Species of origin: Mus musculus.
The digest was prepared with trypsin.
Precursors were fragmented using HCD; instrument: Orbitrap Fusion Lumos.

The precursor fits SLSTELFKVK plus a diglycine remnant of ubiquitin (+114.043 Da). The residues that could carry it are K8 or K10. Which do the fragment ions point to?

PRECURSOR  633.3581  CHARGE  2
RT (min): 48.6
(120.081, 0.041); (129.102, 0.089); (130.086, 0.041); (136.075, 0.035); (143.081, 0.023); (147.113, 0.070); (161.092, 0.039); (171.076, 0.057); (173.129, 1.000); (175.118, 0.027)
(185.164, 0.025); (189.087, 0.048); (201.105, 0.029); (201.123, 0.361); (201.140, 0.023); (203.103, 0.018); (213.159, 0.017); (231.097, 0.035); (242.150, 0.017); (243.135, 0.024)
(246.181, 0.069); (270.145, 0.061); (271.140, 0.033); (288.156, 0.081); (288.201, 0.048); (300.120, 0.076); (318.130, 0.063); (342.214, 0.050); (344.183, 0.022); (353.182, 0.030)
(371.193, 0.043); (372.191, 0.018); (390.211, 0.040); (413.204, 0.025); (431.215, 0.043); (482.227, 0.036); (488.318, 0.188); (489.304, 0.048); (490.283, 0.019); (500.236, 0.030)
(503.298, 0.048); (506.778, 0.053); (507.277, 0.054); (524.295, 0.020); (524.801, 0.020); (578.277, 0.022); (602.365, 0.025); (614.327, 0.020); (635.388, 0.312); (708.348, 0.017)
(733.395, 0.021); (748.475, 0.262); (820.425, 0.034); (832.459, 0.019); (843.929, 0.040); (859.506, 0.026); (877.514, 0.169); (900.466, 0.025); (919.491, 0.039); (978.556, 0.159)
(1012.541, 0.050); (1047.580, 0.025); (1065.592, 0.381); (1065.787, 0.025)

When tested against y1 at 147.113 and y2 at 246.181, the placement at K8 holds and the placement at K10 does not. The site of modification is K8; the peptide is SLSTELFK[GG]VK.

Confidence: firm, 99%
Ion assignments:
147.113,y1
246.181,y2
488.318,y3
635.388,y4
748.475,y5
877.514,y6
978.556,y7
1065.592,y8
201.123,b2
288.156,b3
129.102,y1-H2O
130.086,y1-NH3
859.506,y6-H2O
1047.580,y8-H2O
524.295,y8-H2O^2+
270.145,b3-H2O
371.193,b4-H2O
500.236,b5-H2O
173.129,a2
161.092,int(ST-CO)
171.076,int(ST-H2O)
189.087,int(ST)
203.103,int(TE-CO)
231.097,int(TE)
243.135,int(EL)
300.120,int(STE-H2O)
318.130,int(STE)
342.214,int(K[GG]V)
344.183,int(TEL)
390.211,int(FK[GG])
431.215,int(LSTE)
503.298,int(LFK[GG])
602.365,int(LFK[GG]V)
120.081,Imm-F
524.801,y8-H2O^2+ isotope